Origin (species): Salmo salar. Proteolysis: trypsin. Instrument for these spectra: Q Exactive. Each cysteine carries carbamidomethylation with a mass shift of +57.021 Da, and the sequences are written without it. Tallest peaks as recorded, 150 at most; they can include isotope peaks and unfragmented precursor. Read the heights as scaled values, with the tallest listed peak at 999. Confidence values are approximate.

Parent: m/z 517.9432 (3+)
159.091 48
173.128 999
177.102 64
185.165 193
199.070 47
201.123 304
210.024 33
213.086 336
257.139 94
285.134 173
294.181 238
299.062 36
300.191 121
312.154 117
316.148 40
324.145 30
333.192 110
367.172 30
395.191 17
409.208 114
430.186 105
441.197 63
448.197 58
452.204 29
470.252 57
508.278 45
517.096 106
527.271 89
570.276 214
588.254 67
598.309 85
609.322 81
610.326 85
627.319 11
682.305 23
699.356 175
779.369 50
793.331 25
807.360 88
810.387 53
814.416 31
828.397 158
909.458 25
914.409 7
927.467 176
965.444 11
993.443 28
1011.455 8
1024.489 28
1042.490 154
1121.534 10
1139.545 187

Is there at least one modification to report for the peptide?
No, none to report.

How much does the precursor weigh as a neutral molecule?
The calculation (m/z − 1.00728) × 3 returns 1550.808 Da.

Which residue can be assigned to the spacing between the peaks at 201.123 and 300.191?
The distance between the peaks is 99.068, which fits the residue mass of valine (V), 99.068.

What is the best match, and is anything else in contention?
#1 SIVIPDVETAGHWK 0.99

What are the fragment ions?
- 159.091: imm. W
- 173.128: a2
- 201.123: b2
- 213.086: internal-PD
- 300.191: b3
- 312.154: internal-PDV
- 324.145: internal-HW
- 333.192: y2
- 367.172: internal-TAGH
- 441.197: internal-PDVE
- 452.204: internal-AGHW
- 470.252: y3
- 527.271: y4
- 570.276: y10++
- 598.309: y5
- 699.356: y6
- 810.387: y7-H2O
- 828.397: y7
- 909.458: y8-H2O
- 927.467: y8
- 1024.489: y9-H2O
- 1042.490: y9
- 1121.534: y10-H2O
- 1139.545: y10
Further peaks fit a co-eluting peptide: HFYASEGFTVDFK [z=3] - b2 285.134, y2 294.181, y3 409.208, b3 448.197, y4 508.278, y5 609.322